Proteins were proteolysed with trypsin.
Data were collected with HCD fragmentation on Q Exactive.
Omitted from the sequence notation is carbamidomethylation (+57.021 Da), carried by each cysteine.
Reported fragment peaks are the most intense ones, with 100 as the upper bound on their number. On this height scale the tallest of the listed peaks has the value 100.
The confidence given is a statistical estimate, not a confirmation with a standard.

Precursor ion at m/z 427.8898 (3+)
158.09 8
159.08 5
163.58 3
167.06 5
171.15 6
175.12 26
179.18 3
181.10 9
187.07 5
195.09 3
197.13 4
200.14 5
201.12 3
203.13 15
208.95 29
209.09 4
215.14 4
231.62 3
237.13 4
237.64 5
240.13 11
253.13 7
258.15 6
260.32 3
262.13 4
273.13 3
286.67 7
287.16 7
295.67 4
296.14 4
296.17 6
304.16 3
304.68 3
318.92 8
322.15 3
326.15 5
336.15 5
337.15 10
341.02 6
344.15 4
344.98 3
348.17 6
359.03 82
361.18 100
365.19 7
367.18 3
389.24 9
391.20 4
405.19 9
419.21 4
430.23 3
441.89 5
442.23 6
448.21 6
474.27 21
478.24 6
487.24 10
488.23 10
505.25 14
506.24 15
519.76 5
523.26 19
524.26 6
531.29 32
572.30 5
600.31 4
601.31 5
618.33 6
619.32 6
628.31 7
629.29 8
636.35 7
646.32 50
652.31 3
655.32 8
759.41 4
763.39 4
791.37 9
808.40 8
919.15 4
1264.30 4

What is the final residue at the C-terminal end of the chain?
The residue is arginine (R).

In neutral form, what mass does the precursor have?
Using (m/z − 1.00728) × 3, the mass is 1280.648 Da.

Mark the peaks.
m/z 175.12: y_1 +R
m/z 304.16: y_2 +E
m/z 361.18: y_3 +G
m/z 181.10: y_3^2+
m/z 474.27: y_4 +I
m/z 237.64: y_4^2+
m/z 531.29: y_5 +G
m/z 646.32: y_6 +N(deam)
m/z 759.41: y_7 +I
m/z 365.19: b_3 +QVH
m/z 523.26: b_5 +GT
m/z 262.13: b_5^2+
m/z 636.35: b_6 +I
m/z 808.40: b_8 +N(deam)G
m/z 158.09: y_1-17
m/z 344.15: y_3-17
m/z 628.31: y_6-18
m/z 629.29: y_6-17
m/z 348.17: b_3-17
m/z 405.19: b_4-17
m/z 505.25: b_5-18
m/z 506.24: b_5-17
m/z 253.13: b_5-18^2+
m/z 618.33: b_6-18
m/z 619.32: b_6-17
m/z 367.18: b_7-18^2+
m/z 791.37: b_8-17
m/z 200.14: a_2
m/z 159.08: GT internal
m/z 187.07: GE internal
m/z 195.09: HG internal
m/z 197.13: TI-18 internal
m/z 215.14: TI internal
m/z 296.14: HGT internal

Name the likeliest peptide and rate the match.
#1 QVHGTIN(deam)GIGER | 99%

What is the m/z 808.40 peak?
For m/z 808.40, the assignment is b_8: the first 8 residues (QVHGTING), charge 1+.

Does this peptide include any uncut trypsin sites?
Count: 0.

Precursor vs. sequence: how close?
Compared with the calculated m/z (427.8897), the error amounts to +0.2 ppm.

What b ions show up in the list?
b3, b5, b6 and b8.